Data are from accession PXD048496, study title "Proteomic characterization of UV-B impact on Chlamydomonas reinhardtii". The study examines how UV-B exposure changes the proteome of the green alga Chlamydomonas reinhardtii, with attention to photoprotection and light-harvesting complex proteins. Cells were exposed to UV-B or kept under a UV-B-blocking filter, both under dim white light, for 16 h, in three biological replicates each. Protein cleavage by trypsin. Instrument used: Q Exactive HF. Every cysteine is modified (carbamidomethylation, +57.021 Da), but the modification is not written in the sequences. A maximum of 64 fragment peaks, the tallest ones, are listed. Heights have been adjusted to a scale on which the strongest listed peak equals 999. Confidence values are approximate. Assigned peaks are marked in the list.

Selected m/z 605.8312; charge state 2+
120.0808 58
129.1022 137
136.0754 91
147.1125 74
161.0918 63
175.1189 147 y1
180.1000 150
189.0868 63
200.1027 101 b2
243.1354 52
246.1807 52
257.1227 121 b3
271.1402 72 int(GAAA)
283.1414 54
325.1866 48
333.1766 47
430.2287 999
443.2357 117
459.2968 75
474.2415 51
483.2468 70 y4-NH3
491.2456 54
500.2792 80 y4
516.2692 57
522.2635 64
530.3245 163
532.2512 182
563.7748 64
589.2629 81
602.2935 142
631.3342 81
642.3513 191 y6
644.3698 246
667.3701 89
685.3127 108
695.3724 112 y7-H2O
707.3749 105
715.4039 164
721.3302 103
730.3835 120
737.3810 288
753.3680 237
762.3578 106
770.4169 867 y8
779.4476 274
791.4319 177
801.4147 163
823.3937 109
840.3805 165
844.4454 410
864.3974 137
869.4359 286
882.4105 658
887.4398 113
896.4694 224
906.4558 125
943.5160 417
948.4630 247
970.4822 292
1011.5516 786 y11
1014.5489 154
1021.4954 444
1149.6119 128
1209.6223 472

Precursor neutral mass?
Evaluating 2 × (m/z − 1.00728) gives 1209.648 Da.

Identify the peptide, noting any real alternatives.
AQGALGAAAPLDR (99%)

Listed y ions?
y1, y4, y6, y8 and y11.